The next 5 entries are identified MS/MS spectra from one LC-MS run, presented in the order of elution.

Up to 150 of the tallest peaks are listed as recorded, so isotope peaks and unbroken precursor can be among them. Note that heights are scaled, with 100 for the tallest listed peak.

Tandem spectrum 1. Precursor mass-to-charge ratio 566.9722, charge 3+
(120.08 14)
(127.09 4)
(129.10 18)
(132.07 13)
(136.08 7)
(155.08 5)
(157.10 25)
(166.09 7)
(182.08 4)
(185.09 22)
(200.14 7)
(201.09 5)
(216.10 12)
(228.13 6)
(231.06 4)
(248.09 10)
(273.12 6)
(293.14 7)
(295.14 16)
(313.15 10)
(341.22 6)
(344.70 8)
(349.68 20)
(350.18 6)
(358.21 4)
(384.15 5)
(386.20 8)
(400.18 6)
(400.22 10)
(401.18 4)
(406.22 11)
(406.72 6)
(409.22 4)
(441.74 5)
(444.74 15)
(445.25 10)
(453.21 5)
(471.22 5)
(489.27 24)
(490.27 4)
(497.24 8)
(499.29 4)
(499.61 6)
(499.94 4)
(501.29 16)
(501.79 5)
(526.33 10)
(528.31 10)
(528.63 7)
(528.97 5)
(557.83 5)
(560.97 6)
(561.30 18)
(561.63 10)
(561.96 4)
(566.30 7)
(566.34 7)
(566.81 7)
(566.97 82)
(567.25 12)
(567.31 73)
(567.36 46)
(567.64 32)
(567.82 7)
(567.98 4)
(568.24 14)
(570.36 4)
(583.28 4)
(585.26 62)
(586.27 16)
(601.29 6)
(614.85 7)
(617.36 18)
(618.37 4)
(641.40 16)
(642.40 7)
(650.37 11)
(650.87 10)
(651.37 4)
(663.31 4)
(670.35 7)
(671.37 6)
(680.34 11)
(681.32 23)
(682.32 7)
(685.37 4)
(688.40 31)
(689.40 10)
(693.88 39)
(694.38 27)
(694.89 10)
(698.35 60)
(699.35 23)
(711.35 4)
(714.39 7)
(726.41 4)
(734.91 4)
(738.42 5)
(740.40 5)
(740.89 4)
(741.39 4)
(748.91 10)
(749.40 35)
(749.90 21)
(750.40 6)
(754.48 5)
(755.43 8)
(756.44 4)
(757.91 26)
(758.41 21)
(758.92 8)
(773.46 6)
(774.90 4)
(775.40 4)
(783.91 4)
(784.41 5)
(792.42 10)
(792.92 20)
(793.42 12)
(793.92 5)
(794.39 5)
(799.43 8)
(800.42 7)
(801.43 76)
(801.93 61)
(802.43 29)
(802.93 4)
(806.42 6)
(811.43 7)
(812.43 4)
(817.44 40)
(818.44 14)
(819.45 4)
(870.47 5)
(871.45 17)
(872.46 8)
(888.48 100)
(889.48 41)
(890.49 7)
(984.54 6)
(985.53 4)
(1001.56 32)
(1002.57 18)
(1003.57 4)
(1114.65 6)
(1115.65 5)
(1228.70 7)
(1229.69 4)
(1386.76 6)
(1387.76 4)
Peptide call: PSQSANLLAEAKKLND
Certainty: 99%
Matched peaks: y2 (248.09), y4 (489.27), y5 (617.36), y6 (688.40), y6++ (344.70), y7 (817.44), y7++ (409.22), y8 (888.48), y8++ (444.74), y9 (1001.56), y9++ (501.29), y10 (1114.65), y10++ (557.83), y11 (1228.70), y11++ (614.85), y12++ (650.37), y13 (1386.76), y13++ (693.88), y14++ (757.91), y15++ (801.43), b2 (185.09), b3 (313.15), b4 (400.18), b5 (471.22), b6 (585.26), b7 (698.35), b8 (811.43), b14++ (726.41), y2-NH3 (231.06), y6-NH3 (671.37), y7-H2O (799.43), y7-NH3 (800.42), y7-H2O++ (400.22), y8-H2O (870.47), y8-NH3 (871.45), y9-NH3 (984.54), y13-NH3++ (685.37), y14-H2O++ (748.91), y14-NH3++ (749.40), y15-H2O++ (792.42), y15-NH3++ (792.92), b3-H2O (295.14), b5-H2O (453.21), b7-H2O (680.34), b7-NH3 (681.32), a2 (157.10), a7 (670.35), parent-H2O+++ (560.97), parent-NH3+++ (561.30), parent+++ (566.97), internal-AK (200.14), internal-AE (201.09), internal-SQ (216.10), internal-NL (228.13), internal-SAN (273.12), internal-NLL (341.22), internal-SANL (386.20), internal-QSAN (401.18), y8++ 13C (445.25), y4 13C (490.27), y9++ 13C (501.79), parent-NH3+++ 13C (561.63), parent-NH3+++ 13C2 (561.96), parent+++ 13C (567.31), parent+++ 13C2 (567.64), parent+++ 13C3 (567.98), b6 13C (586.27), y5 13C (618.37), y12++ 13C (650.87), y12++ 13C2 (651.37), b7-NH3 13C (682.32), y6 13C (689.40), y13++ 13C (694.38), y13++ 13C2 (694.89), b7 13C (699.35), y14-NH3++ 13C (749.90), y14-NH3++ 13C2 (750.40), y14++ 13C (758.41), y14++ 13C2 (758.92), y15-NH3++ 13C (793.42), y15-NH3++ 13C2 (793.92), y15++ 13C (801.93), y15++ 13C2 (802.43), y15++ 13C3 (802.93), b8 13C (812.43), y7 13C (818.44), y7 13C2 (819.45), y8-NH3 13C (872.46), y8 13C (889.48), y8 13C2 (890.49), y9 13C (1002.57), y9 13C2 (1003.57), y10 13C (1115.65), y11 13C (1229.69), y13 13C (1387.76)

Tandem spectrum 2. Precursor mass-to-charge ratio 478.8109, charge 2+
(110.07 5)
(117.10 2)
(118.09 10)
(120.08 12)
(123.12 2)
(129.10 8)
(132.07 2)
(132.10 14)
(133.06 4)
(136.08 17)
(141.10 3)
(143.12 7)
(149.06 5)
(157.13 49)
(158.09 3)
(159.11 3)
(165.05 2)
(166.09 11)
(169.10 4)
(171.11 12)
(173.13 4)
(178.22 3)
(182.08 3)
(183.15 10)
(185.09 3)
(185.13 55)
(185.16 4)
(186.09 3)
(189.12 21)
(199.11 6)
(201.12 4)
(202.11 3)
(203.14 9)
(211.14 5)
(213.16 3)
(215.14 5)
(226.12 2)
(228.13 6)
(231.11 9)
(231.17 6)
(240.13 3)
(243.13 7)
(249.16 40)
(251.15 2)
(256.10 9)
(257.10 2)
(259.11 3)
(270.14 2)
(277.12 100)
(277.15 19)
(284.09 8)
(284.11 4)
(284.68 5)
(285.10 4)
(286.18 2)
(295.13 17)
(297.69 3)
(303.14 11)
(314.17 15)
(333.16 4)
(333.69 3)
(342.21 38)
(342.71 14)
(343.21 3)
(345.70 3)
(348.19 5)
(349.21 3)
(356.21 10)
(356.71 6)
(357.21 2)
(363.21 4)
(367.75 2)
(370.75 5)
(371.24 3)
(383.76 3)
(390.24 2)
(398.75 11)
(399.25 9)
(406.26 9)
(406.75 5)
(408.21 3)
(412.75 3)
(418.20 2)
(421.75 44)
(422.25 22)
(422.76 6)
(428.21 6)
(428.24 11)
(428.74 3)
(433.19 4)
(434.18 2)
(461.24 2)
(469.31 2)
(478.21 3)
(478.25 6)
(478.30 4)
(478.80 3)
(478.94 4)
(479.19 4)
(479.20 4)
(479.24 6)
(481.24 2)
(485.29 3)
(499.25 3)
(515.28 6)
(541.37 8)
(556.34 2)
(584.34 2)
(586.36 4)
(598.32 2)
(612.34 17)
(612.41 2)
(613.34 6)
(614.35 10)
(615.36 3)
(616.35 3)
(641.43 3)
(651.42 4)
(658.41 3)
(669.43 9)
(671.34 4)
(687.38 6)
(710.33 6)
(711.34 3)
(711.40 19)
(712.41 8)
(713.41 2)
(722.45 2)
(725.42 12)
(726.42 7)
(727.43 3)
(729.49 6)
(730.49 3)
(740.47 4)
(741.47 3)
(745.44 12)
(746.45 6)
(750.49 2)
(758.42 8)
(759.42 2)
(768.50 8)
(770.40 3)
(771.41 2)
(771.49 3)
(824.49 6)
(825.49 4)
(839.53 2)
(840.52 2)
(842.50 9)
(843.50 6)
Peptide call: VQKLSLVAV
Certainty: 90%
Matched peaks: y1 (118.09), y2 (189.12), y7 (729.49), b2 (228.13), b4 (469.31), b5 (556.34), b6 (669.43), b7 (768.50), b8 (839.53), y2-H2O (171.11), y8-NH3 (840.52), b6-H2O (651.42), b7-H2O (750.49), a6 (641.43), y7 13C (730.49)
Further peaks fit a co-eluting peptide: LPSDKALVL/2 at m/z 478.29, with y1 (132.10), b2 (211.14), y2 (231.17), b6 (612.34), b7 (725.42), y7 (745.44), b8 (824.49), y8 (842.50)

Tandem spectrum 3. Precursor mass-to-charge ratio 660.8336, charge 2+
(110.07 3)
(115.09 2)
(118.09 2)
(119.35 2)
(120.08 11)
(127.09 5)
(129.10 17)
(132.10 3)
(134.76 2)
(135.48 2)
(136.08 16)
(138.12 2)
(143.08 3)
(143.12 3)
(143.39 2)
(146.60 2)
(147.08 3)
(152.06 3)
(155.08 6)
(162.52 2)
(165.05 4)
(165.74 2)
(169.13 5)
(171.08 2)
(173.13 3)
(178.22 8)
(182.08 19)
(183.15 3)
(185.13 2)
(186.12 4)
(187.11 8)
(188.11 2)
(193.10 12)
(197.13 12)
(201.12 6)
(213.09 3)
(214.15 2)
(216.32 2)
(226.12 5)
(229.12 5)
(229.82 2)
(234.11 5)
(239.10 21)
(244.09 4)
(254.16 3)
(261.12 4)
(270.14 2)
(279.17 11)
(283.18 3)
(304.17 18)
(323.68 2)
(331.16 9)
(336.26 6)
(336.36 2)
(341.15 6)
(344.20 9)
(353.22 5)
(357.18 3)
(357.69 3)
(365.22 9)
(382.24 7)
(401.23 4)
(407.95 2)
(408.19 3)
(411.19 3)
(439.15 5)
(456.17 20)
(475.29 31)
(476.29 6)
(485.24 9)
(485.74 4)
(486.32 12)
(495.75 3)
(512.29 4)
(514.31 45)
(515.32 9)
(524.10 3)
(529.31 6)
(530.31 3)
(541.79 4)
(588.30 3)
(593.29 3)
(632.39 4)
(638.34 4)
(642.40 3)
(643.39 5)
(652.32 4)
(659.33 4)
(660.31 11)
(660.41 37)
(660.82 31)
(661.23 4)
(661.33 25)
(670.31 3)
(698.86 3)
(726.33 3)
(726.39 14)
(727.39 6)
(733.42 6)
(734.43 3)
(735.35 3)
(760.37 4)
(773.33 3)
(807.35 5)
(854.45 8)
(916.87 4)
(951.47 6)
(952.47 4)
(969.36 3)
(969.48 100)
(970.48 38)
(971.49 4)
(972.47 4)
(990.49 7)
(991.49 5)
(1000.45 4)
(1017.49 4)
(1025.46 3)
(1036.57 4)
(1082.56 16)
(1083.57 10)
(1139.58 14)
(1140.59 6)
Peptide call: RPFIPDQDIGY
Certainty: 99%
Matched peaks: y1 (182.08), y2 (239.10), y7 (807.35), b2 (254.16), b3 (401.23), b4 (514.31), b6 (726.39), b7 (854.45), b8 (969.48), b8++ (485.24), b9 (1082.56), b9++ (541.79), b10 (1139.58), b8-H2O (951.47), a4 (486.32), parent-NH3++ (652.32), internal-DI-CO (201.12), internal-PD (213.09), internal-DI (229.12), internal-DQ (244.09), internal-PDQ (341.15), internal-QDI (357.18), internal-PDQD (456.17), imm F (120.08), imm Y (136.08), b8++ 13C (485.74), b4 13C (515.32), b6 13C (727.39), b8-H2O 13C (952.47), b8 13C (970.48), b8 13C2 (971.49), b9 13C (1083.57), b10 13C (1140.59)

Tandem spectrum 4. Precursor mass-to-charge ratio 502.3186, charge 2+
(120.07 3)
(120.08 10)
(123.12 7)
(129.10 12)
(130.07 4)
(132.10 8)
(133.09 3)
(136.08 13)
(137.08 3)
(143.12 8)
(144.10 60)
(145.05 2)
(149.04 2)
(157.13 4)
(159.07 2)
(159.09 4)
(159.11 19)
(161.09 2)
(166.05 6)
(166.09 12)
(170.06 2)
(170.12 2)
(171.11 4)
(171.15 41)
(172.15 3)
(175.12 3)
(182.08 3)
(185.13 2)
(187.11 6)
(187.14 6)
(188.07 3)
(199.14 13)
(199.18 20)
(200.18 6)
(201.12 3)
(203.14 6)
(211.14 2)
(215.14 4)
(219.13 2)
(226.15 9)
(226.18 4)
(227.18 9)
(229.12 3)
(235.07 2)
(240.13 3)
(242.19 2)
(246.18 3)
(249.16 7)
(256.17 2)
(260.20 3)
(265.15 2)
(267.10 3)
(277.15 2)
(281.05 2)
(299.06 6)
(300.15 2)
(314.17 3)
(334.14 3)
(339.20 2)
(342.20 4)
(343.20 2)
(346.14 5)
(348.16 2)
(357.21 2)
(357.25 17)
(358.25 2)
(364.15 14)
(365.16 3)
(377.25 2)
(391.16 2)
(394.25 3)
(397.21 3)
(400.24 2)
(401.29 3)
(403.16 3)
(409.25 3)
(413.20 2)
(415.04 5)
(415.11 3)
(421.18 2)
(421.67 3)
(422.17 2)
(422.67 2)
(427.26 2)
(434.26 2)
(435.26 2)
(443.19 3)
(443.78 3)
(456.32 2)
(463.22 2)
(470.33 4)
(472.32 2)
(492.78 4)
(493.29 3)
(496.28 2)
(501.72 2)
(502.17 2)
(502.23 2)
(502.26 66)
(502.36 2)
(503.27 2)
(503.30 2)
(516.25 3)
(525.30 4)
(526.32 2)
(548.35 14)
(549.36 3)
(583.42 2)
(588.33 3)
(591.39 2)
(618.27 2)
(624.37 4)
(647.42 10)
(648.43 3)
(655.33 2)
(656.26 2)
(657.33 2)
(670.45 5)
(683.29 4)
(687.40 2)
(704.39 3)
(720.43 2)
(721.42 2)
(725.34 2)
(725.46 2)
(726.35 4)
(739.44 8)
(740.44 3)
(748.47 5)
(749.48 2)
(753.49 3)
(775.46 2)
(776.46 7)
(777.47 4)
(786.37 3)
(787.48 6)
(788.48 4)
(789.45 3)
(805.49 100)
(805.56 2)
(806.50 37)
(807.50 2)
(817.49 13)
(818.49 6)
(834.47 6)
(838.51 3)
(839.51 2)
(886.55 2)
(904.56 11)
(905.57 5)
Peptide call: VVGTVFIIR
Certainty: 99%
Matched peaks: y1 (175.12), y3 (401.29), y4 (548.35), y5 (647.42), y6 (748.47), y7 (805.49), y8 (904.56), b2 (199.14), b3 (256.17), b4 (357.21), y7-H2O (787.48), y7-H2O++ (394.25), y8-H2O (886.55), y8-H2O++ (443.78), b4-H2O (339.20), a2 (171.15), imm F (120.08), a2 13C (172.15), y4 13C (549.36), y5 13C (648.43), y6 13C (749.48), y7-H2O 13C (788.48), y7 13C (806.50), y7 13C2 (807.50), y8 13C (905.57)

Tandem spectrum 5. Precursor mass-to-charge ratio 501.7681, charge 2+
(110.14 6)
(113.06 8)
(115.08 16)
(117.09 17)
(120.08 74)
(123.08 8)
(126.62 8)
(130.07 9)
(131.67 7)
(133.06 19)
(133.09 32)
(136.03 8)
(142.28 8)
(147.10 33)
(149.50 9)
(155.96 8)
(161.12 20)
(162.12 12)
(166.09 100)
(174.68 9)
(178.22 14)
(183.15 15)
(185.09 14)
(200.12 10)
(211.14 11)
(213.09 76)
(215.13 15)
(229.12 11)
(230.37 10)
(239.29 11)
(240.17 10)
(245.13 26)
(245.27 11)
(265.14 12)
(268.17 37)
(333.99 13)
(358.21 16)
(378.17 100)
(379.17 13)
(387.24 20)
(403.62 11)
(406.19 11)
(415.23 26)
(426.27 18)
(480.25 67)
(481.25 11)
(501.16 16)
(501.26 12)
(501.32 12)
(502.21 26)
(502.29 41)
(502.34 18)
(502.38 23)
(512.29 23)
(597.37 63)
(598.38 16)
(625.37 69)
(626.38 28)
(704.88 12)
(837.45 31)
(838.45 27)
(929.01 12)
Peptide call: FPLPGLPDF
Certainty: 99%
Matched peaks: y1 (166.09), y3 (378.17), b2 (245.13), b3 (358.21), b5 (512.29), b6 (625.37), b8 (837.45), a6 (597.37), internal-LPG (268.17), internal-PGLPD (480.25), imm F (120.08), y3 13C (379.17), internal-PGLPD 13C (481.25), a6 13C (598.38), b6 13C (626.38), b8 13C (838.45)

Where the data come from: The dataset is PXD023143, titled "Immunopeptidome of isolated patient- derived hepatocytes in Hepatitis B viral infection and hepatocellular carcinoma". Derived from Homo sapiens. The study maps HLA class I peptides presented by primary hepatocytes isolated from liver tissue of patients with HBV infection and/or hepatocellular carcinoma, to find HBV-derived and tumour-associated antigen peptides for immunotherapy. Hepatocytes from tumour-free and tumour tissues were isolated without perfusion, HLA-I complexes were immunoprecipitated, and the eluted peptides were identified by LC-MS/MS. No digest: the peptides were measured without adding a protease. The fragmentation method was HCD, and the measurements were made on Orbitrap Fusion Lumos.